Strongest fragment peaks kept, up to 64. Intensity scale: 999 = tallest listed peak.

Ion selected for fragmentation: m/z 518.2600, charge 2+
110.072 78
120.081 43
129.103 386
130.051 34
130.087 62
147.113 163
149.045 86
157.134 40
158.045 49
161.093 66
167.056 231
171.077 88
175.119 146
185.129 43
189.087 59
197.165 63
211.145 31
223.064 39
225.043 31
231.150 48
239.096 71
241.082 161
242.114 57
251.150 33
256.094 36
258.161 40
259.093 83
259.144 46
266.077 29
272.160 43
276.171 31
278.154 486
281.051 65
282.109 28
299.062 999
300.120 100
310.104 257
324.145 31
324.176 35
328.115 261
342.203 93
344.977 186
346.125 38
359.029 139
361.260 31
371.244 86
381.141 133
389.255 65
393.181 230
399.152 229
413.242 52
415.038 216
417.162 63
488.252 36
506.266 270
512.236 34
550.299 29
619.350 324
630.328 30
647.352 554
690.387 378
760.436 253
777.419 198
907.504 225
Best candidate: (ac)-DTSAILDMK (0.90)
Molecular formula: C43H74N10O17S; Calculated monoisotopic mass: 1034.4954 Da; Mass error: +9.7 ppm; Explained intensity: 43%; Backbone bonds with an ion: 8 of 8; Taxon: Homo sapiens
Assignments: {"y(2)": 278.154, "y(1)-H2O": 129.103, "y(6)": 690.387, "y(5)": 619.350, "y(4)": 506.266, "b(3)-H2O": 328.115, "y(3)": 393.181, "b(4)-H2O": 399.152, "y(7)": 777.419, "y(1)": 147.113, "b(2)-H2O": 241.082, "int(ILD)": 342.203, "b(2)": 259.093, "b(4)": 417.162, "y(1)-NH3": 130.087, "int(AILD)": 413.242, "b(1)": 158.045, "int(SAI)": 272.160, "b(3)": 346.125, "y(4)-H2O": 488.252, "a(1)": 130.051, "b(5)-H2O": 512.236}

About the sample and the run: This one is from Homo sapiens. The peptides result from digestion with trypsin. Dissociation method: HCD.